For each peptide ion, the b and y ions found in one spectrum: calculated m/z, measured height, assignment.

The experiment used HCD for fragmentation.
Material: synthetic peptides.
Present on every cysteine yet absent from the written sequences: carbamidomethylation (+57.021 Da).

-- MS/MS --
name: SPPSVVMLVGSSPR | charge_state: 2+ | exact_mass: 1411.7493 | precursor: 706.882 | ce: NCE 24
# m/z;I;ion
175.119;1.0;y1
185.092;41.0;b2
272.172;8.0;y2
282.145;7.0;b3
359.204;10.0;y3
369.177;6.0;b4
446.236;10.0;y4
468.245;18.0;b5
503.257;40.0;y5
567.314;24.0;b6
602.326;29.0;y6
614.840;38.0;y12^2+
663.366;53.0;y13^2+
698.354;25.0;b7
715.410;24.0;y7
811.438;16.0;b8
846.450;45.0;y8
910.507;20.0;b9
945.519;62.0;y9
967.528;5.0;b10
1044.587;11.0;y10
1054.560;4.0;b11
1131.619;16.0;y11
1141.592;2.0;b12
1228.672;100.0;y12

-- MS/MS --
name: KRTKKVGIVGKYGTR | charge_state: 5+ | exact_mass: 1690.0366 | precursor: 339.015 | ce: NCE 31
# m/z;I;ion
175.119;22.0;y1
248.629;2.0;y4^2+
257.677;2.0;b4^2+
276.167;6.0;y2
312.677;9.0;y5^2+
321.724;3.0;b5^2+
333.188;60.0;y3
341.188;31.0;y6^2+
371.258;2.0;b6^2+
386.251;6.0;b3
390.722;20.0;y7^2+
399.769;9.0;b7^2+
456.311;7.0;b8^2+
475.775;2.0;y9^2+
496.251;100.0;y4
514.346;9.0;b4
624.346;6.0;y5
642.441;1.0;b5
681.368;30.0;y6
780.436;6.0;y7

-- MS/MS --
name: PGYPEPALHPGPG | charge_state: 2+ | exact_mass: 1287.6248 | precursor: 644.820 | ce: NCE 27
# m/z;I;ion
155.081;80.0;b2
173.092;40.0;y2
230.114;13.0;y3
318.145;99.0;b3
327.166;68.0;y4
373.203;4.0;y8^2+
415.198;8.0;b4
464.225;11.0;y5
481.740;5.0;b9^2+
486.251;30.0;y10^2+
530.267;7.0;b10^2+
544.240;18.0;b5
558.777;14.0;b11^2+
567.783;26.0;y11^2+
577.309;3.0;y6
596.293;11.0;y12^2+
745.399;52.0;y8
825.414;5.0;b8
874.442;11.0;y9
962.473;34.0;b9
971.495;100.0;y10
1059.526;6.0;b10
1116.547;7.0;b11
1134.558;3.0;y11
1191.579;15.0;y12

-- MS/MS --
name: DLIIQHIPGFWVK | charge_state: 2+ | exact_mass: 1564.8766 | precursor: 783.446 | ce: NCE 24
# m/z;I;ion
147.113;15.0;y1
229.118;26.0;b2
246.181;11.0;y2
342.202;49.0;b3
432.261;10.0;y3
455.286;17.0;b4
492.277;4.0;y8^2+
556.306;7.0;y9^2+
567.819;3.0;b10^2+
579.329;2.0;y4
583.345;6.0;b5
612.848;35.0;y10^2+
636.350;3.0;y5
660.859;9.0;b11^2+
669.390;21.0;y11^2+
710.393;2.0;b12^2+
720.404;30.0;b6
725.932;24.0;y12^2+
733.403;100.0;y6
833.488;67.0;b7
846.487;29.0;y7
983.546;41.0;y8
1111.605;24.0;y9
1134.631;12.0;b10
1224.689;19.0;y10
1320.710;13.0;b11
1337.773;2.0;y11
1419.778;11.0;b12

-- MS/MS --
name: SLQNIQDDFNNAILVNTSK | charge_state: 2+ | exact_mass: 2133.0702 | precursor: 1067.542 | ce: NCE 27
# m/z;I;ion
329.182;15.0;b3
335.193;17.0;y3
443.225;48.0;b4
449.235;100.0;y4
548.304;42.0;y5
556.309;51.0;b5
661.388;98.0;y6
774.472;26.0;y7
845.509;16.0;y8
1073.595;26.0;y10
1220.663;16.0;y11
1335.690;19.0;y12
1450.717;50.0;y13
1578.776;77.0;y14
1691.860;18.0;y15
1805.903;14.0;y16

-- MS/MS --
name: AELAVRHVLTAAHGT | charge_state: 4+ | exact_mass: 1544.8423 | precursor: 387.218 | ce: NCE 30
# m/z;I;ion
120.066;25.0;y1
177.087;12.0;y2
201.087;71.0;b2
279.138;8.0;y6^2+
314.146;99.0;y3
385.183;40.0;y4
389.222;59.0;b7^2+
411.567;6.0;y12^3+
438.756;16.0;b8^2+
449.261;16.0;y13^3+
456.220;52.0;y5
531.794;7.0;y10^2+
545.822;11.0;b10^2+
557.268;100.0;y6
581.328;25.0;y11^2+
616.847;49.0;y12^2+
640.378;32.0;b6
670.352;36.0;y7
673.389;6.0;y13^2+
769.420;4.0;y8
777.437;58.0;b7

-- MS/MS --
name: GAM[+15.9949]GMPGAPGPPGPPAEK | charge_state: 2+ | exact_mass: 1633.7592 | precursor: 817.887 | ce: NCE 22
# m/z;I;ion
147.113;1.0;y1
276.101;2.0;b3
333.123;4.0;b4
464.163;46.0;b5
541.298;3.0;y5
561.216;2.0;b6
586.309;23.0;y13^2+
618.237;2.0;b7
651.829;2.0;y14^2+
680.340;1.0;y15^2+
689.275;34.0;b8
695.372;2.0;y7
753.858;4.0;y16^2+
786.327;1.0;b9
792.425;5.0;y8
843.349;2.0;b10
849.446;1.0;y9
946.499;50.0;y10
1017.536;3.0;y11
1074.558;3.0;y12
1094.476;2.0;b13
1171.611;100.0;y13
1302.651;1.0;y14
1359.673;4.0;y15
1488.661;2.0;b17

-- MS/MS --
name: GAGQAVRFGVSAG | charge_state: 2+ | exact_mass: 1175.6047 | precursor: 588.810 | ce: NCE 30
# m/z;I;ion
129.066;27.0;b2
147.076;36.0;y2
186.087;47.0;b3
234.108;48.0;y3
314.146;20.0;b4
333.177;4.0;y4
385.183;15.0;b5
390.198;2.0;y5
422.725;12.0;b9^2+
472.259;18.0;b10^2+
484.251;9.0;b6
496.270;2.0;y10^2+
515.775;12.0;b11^2+
524.780;4.0;y11^2+
537.267;6.0;y6
551.294;4.0;b12^2+
640.353;26.0;b7
693.368;50.0;y7
787.421;11.0;b8
792.436;62.0;y8
844.442;25.0;b9
863.473;100.0;y9
943.511;70.0;b10
991.532;6.0;y10
1030.543;24.0;b11
1048.553;13.0;y11

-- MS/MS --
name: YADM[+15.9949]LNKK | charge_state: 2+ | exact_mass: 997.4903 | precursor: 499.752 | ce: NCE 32
# m/z;I;ion
147.113;21.6;y1
235.108;48.7;b2
275.208;13.5;y2
350.135;29.7;b3
382.702;29.7;y6^2+
389.251;21.6;y3
418.221;59.5;y7^2+
502.335;27.0;y4
649.370;29.7;y5
764.397;100.0;y6
835.434;86.5;y7

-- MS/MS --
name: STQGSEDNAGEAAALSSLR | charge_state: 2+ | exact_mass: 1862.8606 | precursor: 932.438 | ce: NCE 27
# m/z;I;ion
175.119;11.0;y1
189.087;4.0;b2
288.203;8.0;y2
317.146;6.0;b3
374.167;13.0;b4
375.235;21.0;y3
461.199;6.0;b5
462.267;63.0;y4
575.351;43.0;y5
590.242;5.0;b6
646.388;50.0;y6
705.269;9.0;b7
717.425;41.0;y7
774.368;4.0;y16^2+
788.462;52.0;y8
819.312;7.0;b8
838.398;42.0;y17^2+
888.922;5.0;y18^2+
890.349;19.0;b9
917.505;18.0;y9
947.370;3.0;b10
974.527;100.0;y10
1045.564;37.0;y11
1076.413;6.0;b11
1147.450;5.0;b12
1159.607;29.0;y12
1218.487;6.0;b13
1274.634;39.0;y13
1289.524;4.0;b14
1402.608;6.0;b15
1403.676;25.0;y14
1490.708;15.0;y15
1547.730;39.0;y16
1675.788;2.0;y17

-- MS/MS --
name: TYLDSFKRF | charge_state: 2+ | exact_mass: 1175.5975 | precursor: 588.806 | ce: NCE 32
# m/z;I;ion
166.086;3.0;y1
265.118;53.0;b2
322.187;7.0;y2
342.695;6.0;y5^2+
378.202;3.0;b3
400.208;8.0;y6^2+
450.282;8.0;y3
456.751;32.0;y7^2+
493.229;2.0;b4
506.267;3.0;b8^2+
538.282;19.0;y8^2+
597.351;10.0;y4
684.383;51.0;y5
799.410;79.0;y6
912.494;100.0;y7
1011.526;1.0;b8
1075.557;4.0;y8

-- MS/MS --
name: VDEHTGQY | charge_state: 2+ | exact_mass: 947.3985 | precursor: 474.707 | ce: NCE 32
# m/z;I;ion
182.081;100.0;y1
215.103;21.0;b2
468.209;4.0;y4
481.204;24.0;b4
582.252;23.0;b5
605.268;15.0;y5
639.273;31.0;b6
734.310;13.0;y6
767.332;39.0;b7
849.337;43.0;y7

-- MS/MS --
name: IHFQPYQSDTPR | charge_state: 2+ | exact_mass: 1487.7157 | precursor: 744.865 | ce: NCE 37
# m/z;I;ion
175.119;6.0;y1
251.150;100.0;b2
272.172;11.0;y2
373.219;33.0;y3
398.219;52.0;b3
482.230;1.0;y8^2+
488.246;2.0;y4
526.277;6.0;b4
575.278;5.0;y5
688.323;6.0;y11^2+
703.337;5.0;y6
866.400;6.0;y7
963.453;97.0;y8
1091.512;26.0;y9
1238.580;66.0;y10

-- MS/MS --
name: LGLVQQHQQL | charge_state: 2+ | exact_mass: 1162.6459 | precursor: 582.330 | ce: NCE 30
# m/z;I;ion
132.102;16.0;y1
171.113;33.0;b2
260.160;10.0;y2
284.197;100.0;b3
383.265;18.0;b4
388.219;6.0;y3
391.201;5.0;y6^2+
440.735;15.0;y7^2+
452.754;8.0;b8^2+
497.277;9.0;y8^2+
511.324;6.0;b5
516.783;24.0;b9^2+
525.278;37.0;y4
525.788;11.0;y9^2+
639.382;4.0;b6
653.337;21.0;y5
776.441;11.0;b7
781.395;74.0;y6
880.464;64.0;y7
904.500;10.0;b8
993.548;12.0;y8
1050.569;31.0;y9